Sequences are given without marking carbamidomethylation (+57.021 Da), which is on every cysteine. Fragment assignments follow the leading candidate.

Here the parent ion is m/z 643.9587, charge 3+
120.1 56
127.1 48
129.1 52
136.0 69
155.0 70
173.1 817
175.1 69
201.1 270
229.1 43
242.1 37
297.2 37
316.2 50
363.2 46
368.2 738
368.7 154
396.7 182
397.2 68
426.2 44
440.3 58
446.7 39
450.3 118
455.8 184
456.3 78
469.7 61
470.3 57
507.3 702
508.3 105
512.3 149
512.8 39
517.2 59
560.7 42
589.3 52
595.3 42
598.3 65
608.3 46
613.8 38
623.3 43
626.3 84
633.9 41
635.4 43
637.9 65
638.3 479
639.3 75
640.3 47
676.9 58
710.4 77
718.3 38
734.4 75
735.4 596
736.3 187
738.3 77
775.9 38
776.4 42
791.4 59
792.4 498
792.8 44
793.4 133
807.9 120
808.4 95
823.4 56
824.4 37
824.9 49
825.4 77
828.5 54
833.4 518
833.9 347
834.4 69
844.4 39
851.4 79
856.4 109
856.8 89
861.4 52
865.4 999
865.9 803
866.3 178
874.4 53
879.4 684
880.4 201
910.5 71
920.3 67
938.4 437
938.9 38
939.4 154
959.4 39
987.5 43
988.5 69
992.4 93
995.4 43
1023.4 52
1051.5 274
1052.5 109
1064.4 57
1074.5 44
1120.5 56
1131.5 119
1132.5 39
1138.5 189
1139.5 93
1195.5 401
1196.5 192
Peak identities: 120.1 is immonium F, 173.1 is a2, 175.1 is y1, 201.1 is b2, 316.2 is b3, 363.2 is y3, 440.3 is y9 2+, 450.3 is y4, 469.7 is b8 2+, 507.3 is y5, 508.3 is y5 isotope, 598.3 is b11 2+, 638.3 is y6, 639.3 is y6 isotope, 676.9 is y13 2+, 718.3 is y7-NH3, 735.4 is y7, 736.3 is y7 isotope, 791.4 is b7, 792.4 is y8, 807.9 is y15 2+, 856.4 is y16-H2O 2+, 861.4 is y9-H2O, 865.4 is y16 2+, 879.4 is y9, 880.4 is y9 isotope, 938.4 is b8, 992.4 is y10, 1051.5 is b9, 1052.5 is b9 isotope, 1120.5 is b10-H2O, 1138.5 is b10, 1195.5 is b11
Hits:
  SIDM(ox)DRGFLSGPMGSGMR | 99%
PTMs: oxidation on M4
Calculated mass: 1928.8543 Da
Cleavages seen: 13 of 17
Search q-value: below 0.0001
Species: Homo sapiens
Precursor neutral mass: 1928.854 Da
Residues the ladder does not order: S1-I2, M4-D5, R6-G7, G16-M17

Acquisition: Taxonomy: Homo sapiens. Digestion of the proteins employed trypsin. Instrument used: Orbitrap Fusion Lumos. Fragmentation used: HCD. MS2 resolution: low (0.5 m/z tolerance).